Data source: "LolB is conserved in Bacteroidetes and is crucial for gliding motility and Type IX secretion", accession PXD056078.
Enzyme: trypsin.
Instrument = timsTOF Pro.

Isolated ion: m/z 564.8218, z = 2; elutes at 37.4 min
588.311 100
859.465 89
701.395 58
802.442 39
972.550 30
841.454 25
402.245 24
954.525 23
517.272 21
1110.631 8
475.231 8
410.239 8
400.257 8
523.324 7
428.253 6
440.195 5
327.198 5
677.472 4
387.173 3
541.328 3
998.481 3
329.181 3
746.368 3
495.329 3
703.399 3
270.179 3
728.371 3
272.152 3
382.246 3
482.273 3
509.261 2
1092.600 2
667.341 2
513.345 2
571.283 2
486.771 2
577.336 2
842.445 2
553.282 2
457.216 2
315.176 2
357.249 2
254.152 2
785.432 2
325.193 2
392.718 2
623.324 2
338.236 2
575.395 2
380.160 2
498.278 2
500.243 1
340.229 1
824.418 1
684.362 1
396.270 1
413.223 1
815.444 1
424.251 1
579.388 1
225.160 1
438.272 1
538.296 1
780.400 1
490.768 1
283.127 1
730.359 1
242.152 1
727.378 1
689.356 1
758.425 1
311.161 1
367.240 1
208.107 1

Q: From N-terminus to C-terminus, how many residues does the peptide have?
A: 11 residues.

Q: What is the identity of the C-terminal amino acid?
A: Leucine or isoleucine, L/I.

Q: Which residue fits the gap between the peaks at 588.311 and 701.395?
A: The residue matching the gap of 113.084 is leucine or isoleucine (L/I), residue mass 113.084.

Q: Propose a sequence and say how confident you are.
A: {"GVLGTIADNRL": 0.99}

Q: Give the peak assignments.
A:
270.179: b3
327.198: b4
392.718: y7-H2O++
400.257: a5
402.245: y3
410.239: b5-H2O
428.253: b5
457.216: internal ADNR
486.771: y9++
490.768: b10-NH3++
500.243: y4-NH3
517.272: y4
523.324: b6-H2O
541.328: b6
571.283: y5-NH3
588.311: y5
684.362: y6-NH3
701.395: y6
802.442: y7
824.418: b9-NH3
841.454: b9
842.445: y8-NH3
859.465: y8
954.525: y9-H2O
972.550: y9

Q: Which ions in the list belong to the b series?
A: b3, b4, b5, b6 and b9.

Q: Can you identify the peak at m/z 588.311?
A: The ion at m/z 588.311 is y5, corresponding to the last 5 residues (ADNRL), charge 1+.

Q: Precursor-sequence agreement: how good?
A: m/z (calc) = 564.8222; error = -0.7 ppm.